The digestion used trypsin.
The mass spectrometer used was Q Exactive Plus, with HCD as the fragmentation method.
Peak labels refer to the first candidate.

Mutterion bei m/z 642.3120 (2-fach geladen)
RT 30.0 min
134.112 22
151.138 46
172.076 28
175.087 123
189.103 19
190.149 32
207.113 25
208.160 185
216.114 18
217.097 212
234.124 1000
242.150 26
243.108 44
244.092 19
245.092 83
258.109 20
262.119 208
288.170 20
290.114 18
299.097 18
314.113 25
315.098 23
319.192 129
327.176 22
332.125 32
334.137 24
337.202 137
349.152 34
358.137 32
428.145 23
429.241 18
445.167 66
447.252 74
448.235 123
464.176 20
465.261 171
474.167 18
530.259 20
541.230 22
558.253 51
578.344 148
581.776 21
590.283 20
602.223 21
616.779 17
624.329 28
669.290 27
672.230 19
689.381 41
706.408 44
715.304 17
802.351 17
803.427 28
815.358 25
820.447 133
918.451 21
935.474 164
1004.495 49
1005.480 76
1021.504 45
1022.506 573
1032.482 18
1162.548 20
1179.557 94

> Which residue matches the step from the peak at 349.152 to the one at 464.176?
The spacing of 115.024 matches aspartate (D), whose residue mass is 115.027.

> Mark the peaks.
134.11 y1-NH3; 151.14 y1; 190.15 y2-H2O; 208.16 y2; 234.12 a2; 242.15 internal-QL; 243.11 internal-NQ; 245.09 b2-NH3; 258.11 internal-QE; 262.12 b2; 319.19 y3-H2O; 332.13 b3-NH3; 337.20 y3; 349.15 b3; 358.14 internal-DNQ; 445.17 internal-SDNQ; 447.25 y4-H2O; 448.24 y4-NH3; 464.18 b4; 465.26 y4; 578.34 y5; 689.38 y6-NH3; 706.41 y6; 803.43 y7-NH3; 820.45 y7; 918.45 y8-NH3; 935.47 y8; 1004.50 y9-H2O; 1005.48 y9-NH3; 1022.51 y9

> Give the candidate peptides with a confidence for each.
NFSDNQLQEGK[+4.0251]
Conf.: very high